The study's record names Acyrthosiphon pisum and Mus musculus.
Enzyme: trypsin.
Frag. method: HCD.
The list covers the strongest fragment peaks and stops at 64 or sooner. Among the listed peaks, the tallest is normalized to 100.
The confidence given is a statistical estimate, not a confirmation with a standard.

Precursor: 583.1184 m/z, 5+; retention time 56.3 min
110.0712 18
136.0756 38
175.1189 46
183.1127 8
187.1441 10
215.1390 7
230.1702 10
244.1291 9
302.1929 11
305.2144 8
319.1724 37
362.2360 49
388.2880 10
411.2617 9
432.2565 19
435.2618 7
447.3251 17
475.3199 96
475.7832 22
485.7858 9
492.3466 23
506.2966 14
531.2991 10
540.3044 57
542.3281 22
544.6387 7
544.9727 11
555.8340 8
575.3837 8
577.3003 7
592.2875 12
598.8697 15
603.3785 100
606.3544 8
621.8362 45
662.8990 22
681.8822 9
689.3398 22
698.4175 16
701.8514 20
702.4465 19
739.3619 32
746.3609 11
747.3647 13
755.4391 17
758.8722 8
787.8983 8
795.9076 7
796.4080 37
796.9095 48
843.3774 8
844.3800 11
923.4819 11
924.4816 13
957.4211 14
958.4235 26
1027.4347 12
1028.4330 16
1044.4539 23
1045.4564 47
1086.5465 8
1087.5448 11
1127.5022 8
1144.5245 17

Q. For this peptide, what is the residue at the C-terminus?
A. Arginine, R.

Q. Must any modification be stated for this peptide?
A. Yes. Mods: a TMTpro tag on K5, carbamidomethylation on C12 and a TMTpro tag on K17.

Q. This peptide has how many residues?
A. It contains 19 residues.

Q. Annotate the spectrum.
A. y1 at 175.1189 | y4++ at 411.2617 | y5++ at 475.7832 | y6++ at 540.3044 | y7++ at 621.8362 | y8++ at 701.8514 | y9++ at 758.8722 | b2 at 215.1390 | b7++ at 542.3281 | b8++ at 598.8697 | b9++ at 662.8990 | b10++ at 698.4175 | b11++ at 755.4391 | y6-H2O++ at 531.2991 | a2 at 187.1441 | Imm-H at 110.0712 | Imm-Y at 136.0756 | whole tag at 305.2144

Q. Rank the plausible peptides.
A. LTGIK[TMTpro]HELQANC[Carbamidomethyl]YEEVK[TMTpro]DR (0.99)

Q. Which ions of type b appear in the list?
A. b2, b7, b8, b9, b10 and b11.

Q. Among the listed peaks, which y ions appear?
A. y1, y4, y5, y6, y7, y8 and y9.